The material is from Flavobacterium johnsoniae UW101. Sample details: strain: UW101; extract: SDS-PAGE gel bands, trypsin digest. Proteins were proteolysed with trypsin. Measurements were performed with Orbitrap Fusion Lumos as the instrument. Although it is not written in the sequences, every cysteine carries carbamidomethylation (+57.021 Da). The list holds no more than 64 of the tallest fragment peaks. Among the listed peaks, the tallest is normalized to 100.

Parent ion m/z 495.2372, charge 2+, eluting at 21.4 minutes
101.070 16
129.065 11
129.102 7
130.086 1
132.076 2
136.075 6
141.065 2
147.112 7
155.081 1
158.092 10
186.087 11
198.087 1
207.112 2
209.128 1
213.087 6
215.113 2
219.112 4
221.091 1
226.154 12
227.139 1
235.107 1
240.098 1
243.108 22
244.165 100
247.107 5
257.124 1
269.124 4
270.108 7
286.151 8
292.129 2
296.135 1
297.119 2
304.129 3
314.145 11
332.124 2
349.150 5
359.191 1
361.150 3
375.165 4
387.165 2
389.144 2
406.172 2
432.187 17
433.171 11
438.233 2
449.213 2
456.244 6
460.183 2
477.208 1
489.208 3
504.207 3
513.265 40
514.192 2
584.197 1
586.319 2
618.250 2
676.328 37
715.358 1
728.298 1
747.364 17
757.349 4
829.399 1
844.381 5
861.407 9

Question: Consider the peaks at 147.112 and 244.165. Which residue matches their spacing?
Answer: The spacing of 97.053 matches proline (P), whose residue mass is 97.053.

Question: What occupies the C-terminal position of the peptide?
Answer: K, that is, lysine.

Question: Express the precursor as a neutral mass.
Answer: 988.460 Da, found by subtracting 1.00728 from the m/z and multiplying the difference by 2.

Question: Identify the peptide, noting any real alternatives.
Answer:
- GANAYGPDPK [0.99]

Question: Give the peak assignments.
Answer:
y1	147.112
y2	244.165
y3	359.191
y4	456.244
y5	513.265
y6	676.328
y7	747.364
y8	861.407
b2	129.065
b3	243.108
b4	314.145
b5	477.208
y1-H2O	129.102
y1-NH3	130.086
y2-H2O	226.154
y2-NH3	227.139
y4-H2O	438.233
y8-NH3	844.381
b4-H2O	296.135
b4-NH3	297.119
b5-NH3	460.183
b8-H2O	728.298
a2	101.070
a3	215.113
a4	286.151
a5	449.213
int GP	155.081
int AN-CO	158.092
int AN	186.087
int AY-CO	207.112
int PD	213.087
int YG	221.091
int AY	235.107
int ANA	257.124
int GPD	270.108
int AYG	292.129
int NAY	349.150
int NAYG	406.172
int YGPD	433.171
immonium Y	136.075

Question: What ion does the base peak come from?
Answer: The peak at m/z 244.165 is y2: the last 2 residues (PK), charge 1+.

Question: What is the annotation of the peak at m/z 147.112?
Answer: The signal at m/z 147.112 corresponds to y1, namely the last residue (K), charge 1+.

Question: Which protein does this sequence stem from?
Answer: DUF805 domain-containing protein (Fjoh_0838, A5FLN8), residues 100 to 109.